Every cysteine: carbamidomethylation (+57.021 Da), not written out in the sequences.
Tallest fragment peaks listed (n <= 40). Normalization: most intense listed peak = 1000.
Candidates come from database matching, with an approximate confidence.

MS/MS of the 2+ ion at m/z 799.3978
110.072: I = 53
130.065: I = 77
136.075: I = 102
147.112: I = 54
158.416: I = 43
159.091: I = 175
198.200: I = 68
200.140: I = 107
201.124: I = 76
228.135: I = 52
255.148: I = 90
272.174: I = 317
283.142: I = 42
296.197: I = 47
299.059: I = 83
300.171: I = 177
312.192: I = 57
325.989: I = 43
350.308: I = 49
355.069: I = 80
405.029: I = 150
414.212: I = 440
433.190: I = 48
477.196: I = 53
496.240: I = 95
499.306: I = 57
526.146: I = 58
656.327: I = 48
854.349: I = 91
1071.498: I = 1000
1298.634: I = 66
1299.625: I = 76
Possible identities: {"WLNIPYSEVYDAK": "good, 90%"}
Precursor error: -0.9 ppm | Intensity explained: 68% | Bond coverage: 5 of 12 | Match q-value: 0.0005 | Protein: ABC transporter substrate-binding protein (BKM63_04705, A0A1J7CV69) | Residues: 371-383 | Species: Flavobacterium johnsoniae | Residues the ladder does not order: W1-L2, P5-V9, Y10-A12
Ion assignments:
| m/z | ion |
|---|---|
| 147.112 | y1 +K |
| 496.240 | y4 +YDA |
| 1071.498 | y9 |
| 1298.634 | y11 +NI |
| 300.171 | b2 +WL |
| 414.212 | b3 +N |
| 200.140 | y2-H2O |
| 201.124 | y2-NH3 |
| 272.174 | a2 |
| 228.135 | LN internal |
| 477.196 | PYSE internal |
| 136.075 | imm Y |
| 159.091 | imm W |

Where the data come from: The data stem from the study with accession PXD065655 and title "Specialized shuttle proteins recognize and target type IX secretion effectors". The biological source of the sample is Flavobacterium johnsoniae. Recorded for this sample: strain: CJ1827 (streptomycin-resistant derivative of ATCC 17061); material: cell lysate; medium: Casitone Yeast Extract (CYE); extract: anti-GFP co-immunoprecipitation after DSSO cross-linking. Digestion: trypsin. Analysis was carried out on Q Exactive Plus. Fragment m/z values are singly charged equivalents where a charge could be assigned, and as recorded otherwise.